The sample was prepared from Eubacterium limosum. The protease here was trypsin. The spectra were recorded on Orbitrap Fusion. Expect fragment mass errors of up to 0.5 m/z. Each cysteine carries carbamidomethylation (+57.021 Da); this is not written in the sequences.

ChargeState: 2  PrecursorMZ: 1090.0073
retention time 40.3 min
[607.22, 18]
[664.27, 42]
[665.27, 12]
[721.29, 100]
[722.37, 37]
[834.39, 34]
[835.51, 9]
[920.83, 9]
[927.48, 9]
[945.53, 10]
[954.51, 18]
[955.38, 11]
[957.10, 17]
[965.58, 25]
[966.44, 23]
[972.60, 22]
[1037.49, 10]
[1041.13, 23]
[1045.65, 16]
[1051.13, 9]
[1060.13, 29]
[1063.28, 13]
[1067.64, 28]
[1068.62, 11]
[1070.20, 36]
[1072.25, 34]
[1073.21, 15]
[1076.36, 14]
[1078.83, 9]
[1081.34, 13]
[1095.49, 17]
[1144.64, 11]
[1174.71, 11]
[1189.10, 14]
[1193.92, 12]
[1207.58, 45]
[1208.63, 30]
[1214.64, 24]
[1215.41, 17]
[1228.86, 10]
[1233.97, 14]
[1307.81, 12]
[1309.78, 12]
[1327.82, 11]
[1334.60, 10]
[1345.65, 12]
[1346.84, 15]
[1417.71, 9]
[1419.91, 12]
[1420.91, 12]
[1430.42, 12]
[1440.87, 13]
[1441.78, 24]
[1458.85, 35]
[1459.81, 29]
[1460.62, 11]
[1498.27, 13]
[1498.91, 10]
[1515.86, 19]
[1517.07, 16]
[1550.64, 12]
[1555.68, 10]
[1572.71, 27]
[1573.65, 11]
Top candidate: ETEGDVELVIEMLGGSTDER, 90%
Chemical formula: C89H147N23O38S; Calculated mass: 2177.9998 Da; Error: +0.1 ppm; Explained intensity: 46%; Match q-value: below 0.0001; Source protein: DUF1638 domain-containing protein (B2M23_03235, A0AAC9QRY8); Protein positions: 178-197; Neutral mass: 2178.000 Da
Assigned peaks:
ion	m/z
y7	721.29
y11	1207.58
y6	664.27
y7 iso1	722.37
b13	1458.85
y8	834.39
y11 iso1	1208.63
b13 iso1	1459.81
b15	1572.71
y9	965.58
b11	1214.64
b9	972.60
b14	1515.86
b9-H2O	954.51
y5	607.22
y6 iso1	665.27
b12	1345.65
b9-H2O iso1	955.38
b15 iso1	1573.65
y8 iso1	835.51